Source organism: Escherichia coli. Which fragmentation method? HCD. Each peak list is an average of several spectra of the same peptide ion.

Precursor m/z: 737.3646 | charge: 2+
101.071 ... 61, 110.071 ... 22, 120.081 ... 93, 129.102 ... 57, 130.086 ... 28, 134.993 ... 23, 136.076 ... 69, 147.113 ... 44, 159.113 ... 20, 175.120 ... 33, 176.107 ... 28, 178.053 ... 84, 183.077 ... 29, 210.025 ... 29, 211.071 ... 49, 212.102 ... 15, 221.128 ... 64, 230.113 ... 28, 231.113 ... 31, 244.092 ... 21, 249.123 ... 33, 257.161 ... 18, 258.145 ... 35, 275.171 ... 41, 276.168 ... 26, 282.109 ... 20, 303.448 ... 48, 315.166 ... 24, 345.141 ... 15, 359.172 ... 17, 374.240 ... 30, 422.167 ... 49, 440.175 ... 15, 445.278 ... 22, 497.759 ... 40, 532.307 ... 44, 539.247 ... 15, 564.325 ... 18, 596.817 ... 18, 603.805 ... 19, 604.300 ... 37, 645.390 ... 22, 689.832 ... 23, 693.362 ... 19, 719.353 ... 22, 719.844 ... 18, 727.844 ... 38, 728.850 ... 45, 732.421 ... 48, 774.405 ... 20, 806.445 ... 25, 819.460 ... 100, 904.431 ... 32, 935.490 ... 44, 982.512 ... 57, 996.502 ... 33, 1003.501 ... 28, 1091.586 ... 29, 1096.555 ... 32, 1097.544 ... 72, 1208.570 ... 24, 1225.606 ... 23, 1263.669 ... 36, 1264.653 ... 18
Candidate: FTQN[+0.9840]YSSLSAVQK [0.99]
Modified residues: deamidation on N4
Elemental formula: C65H100N16O23
Matched intensity: 54%
Stretches of unproven order: F1-T2
Fragment assignments:
ion	m/z
immonium Q	101.07
immonium F	120.08
y1-18	129.10
y1-17	130.09
immonium Y	136.08
y1	147.11
TQ-18 internal	212.10
a2	221.13
TQ internal	230.11
b2-18	231.11
QN[+0.9840] internal	244.09
b2	249.12
y2-18	257.16
y2-17	258.15
y2	275.17
TQN[+0.9840] internal	345.14
b3-18	359.17
y3	374.24
y4	445.28
y5	532.31
y11-18^2	604.30
y6	645.39
prec-17^2	728.85
y7	732.42
y8	819.46
y9	982.51
y10	1097.54
y11-17	1208.57
y11	1225.61